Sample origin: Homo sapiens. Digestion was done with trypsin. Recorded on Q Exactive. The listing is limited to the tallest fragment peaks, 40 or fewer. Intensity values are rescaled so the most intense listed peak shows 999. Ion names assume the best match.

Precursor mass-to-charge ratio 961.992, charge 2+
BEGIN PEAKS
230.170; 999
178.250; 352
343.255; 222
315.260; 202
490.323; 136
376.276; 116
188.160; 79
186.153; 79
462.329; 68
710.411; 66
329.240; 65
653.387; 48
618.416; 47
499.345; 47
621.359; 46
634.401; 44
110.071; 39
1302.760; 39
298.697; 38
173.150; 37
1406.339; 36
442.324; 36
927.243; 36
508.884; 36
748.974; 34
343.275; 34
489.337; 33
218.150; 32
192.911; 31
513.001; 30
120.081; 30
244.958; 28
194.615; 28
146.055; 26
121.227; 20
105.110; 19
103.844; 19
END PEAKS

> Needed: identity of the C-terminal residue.
Lysine (K)

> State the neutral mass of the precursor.
Evaluating 2 × (m/z − 1.00728) gives 1921.969 Da.

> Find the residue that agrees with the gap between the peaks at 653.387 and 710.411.
A residue mass of 57.021, that of glycine (G), matches the observed gap of 57.024.

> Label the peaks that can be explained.
F immonium at 120.081; tag ion at 230.170; a_1 at 315.260; b_1 at 343.255; y_1 at 376.276; a_2 at 462.329; b_2 at 490.323; y_3 at 621.359; b_3 at 653.387; b_4 at 710.411

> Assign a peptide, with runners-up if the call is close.
[TMT6plex]-LFYGMSSDTAMNK[TMT6plex]
P(correct): 0.99

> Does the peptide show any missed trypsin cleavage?
None present.